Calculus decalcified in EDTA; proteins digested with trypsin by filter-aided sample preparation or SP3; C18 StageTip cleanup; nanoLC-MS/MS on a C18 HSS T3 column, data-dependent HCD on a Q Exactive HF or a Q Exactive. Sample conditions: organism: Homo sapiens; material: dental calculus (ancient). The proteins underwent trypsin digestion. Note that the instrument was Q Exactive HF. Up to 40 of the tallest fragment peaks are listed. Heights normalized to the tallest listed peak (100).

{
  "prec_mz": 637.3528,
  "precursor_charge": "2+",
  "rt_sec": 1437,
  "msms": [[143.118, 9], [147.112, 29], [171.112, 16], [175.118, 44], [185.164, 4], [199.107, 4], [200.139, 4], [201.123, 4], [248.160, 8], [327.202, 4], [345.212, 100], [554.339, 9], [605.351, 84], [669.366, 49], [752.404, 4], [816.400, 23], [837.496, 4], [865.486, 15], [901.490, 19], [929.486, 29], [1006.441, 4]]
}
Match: ARAAALN[+0.9840]M[+15.9949]IPTK
Confidence in the match: 0.99
Error: +4.0 ppm
Matched intensity: 85%
Backbone bonds with an ion: 6 of 11
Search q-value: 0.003
Marked peaks:
- y1+, 147.112
- internal PT-CO, 171.112
- internal PT, 199.107
- y2+, 248.160
- y3-H2O+, 327.202
- y3+, 345.212
- b6+, 554.339
- prec-CH4SO++, 605.351
- b7+, 669.366
- b8-CH4SO+, 752.404
- b8+, 816.400
- b9-CH4SO+, 865.486
- a9+, 901.490
- b9+, 929.486